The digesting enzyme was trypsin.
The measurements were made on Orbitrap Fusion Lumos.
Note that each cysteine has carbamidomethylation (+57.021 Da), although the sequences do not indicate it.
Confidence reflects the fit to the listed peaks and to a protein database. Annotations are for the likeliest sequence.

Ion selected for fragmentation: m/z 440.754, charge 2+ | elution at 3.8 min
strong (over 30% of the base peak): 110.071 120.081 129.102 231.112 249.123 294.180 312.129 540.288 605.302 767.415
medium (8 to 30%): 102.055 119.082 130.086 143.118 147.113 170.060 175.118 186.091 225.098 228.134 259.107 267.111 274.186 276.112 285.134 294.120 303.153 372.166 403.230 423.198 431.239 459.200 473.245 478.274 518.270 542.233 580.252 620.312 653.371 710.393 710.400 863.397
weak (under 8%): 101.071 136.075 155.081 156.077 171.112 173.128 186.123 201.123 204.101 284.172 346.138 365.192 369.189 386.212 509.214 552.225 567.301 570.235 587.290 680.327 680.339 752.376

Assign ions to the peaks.
175.118 (y1), 274.186 (y2), 403.230 (y3), 540.288 (y4), 653.371 (y5), 710.393 (y6), 767.415 (y7), 171.112 (b2), 228.134 (b3), 478.274 (b5), 143.118 (a2), 365.192 (internal-GGLH), 102.055 (immonium E), 110.071 (immonium H)

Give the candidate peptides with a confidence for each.
IGGLHEVR
Conf.: 99%

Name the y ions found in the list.
y1, y2, y3, y4, y5, y6 and y7.

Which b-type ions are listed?
b2, b3 and b5.